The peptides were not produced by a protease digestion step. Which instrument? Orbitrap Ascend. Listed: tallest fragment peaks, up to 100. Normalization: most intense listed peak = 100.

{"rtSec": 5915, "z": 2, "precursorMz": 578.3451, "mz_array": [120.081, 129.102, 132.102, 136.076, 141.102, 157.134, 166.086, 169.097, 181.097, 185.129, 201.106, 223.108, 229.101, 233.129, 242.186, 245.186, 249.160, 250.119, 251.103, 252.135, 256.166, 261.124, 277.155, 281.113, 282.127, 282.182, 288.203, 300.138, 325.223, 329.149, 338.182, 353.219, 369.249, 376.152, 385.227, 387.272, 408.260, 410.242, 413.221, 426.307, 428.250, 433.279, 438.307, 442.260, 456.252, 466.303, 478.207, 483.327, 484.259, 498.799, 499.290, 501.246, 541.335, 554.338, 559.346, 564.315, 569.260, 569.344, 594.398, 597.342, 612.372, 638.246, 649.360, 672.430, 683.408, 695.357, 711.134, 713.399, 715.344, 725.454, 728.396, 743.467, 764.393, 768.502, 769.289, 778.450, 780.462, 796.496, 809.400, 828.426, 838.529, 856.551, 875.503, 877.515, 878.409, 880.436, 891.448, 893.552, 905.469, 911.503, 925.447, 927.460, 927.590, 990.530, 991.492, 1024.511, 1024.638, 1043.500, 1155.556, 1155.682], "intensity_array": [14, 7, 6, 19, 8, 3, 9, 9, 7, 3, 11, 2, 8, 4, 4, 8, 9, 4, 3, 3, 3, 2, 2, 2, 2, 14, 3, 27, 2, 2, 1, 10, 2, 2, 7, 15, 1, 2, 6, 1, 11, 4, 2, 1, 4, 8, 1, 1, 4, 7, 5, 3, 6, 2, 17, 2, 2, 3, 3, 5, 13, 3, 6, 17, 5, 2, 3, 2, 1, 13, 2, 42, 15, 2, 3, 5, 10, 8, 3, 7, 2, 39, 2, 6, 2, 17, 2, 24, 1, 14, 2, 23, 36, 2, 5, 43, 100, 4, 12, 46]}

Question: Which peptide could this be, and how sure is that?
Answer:
1. MPALALKGELL | 0.99

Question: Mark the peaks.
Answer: [(132.102, "y1"), (141.102, "int PA-CO"), (157.134, "int AL-CO"), (169.097, "int PA"), (185.129, "int AL"), (201.106, "a2"), (229.101, "b2"), (242.186, "int LK"), (245.186, "y2"), (256.166, "int ALA"), (282.127, "b3-H2O"), (282.182, "int PAL"), (300.138, "b3"), (353.219, "int PALA"), (369.249, "int ALAL"), (385.227, "a4"), (413.221, "b4"), (426.307, "int LALK"), (428.250, "int LKGE"), (456.252, "b9++"), (466.303, "int PALAL"), (484.259, "b5"), (541.335, "y5-H2O"), (559.346, "y5"), (569.344, "prec-H2O++"), (594.398, "int PALALK"), (597.342, "b6"), (672.430, "y6"), (725.454, "y7-H2O"), (743.467, "y7"), (856.551, "y8"), (911.503, "b9"), (927.590, "y9"), (1024.638, "y10"), (1155.682, "prec")]
Probable co-eluting peptide: MPYDFDIRV, charge 2, m/z 578.28; its peaks: y3 387.272, y6 764.393, b6 769.289, y7 927.460, y8 1024.511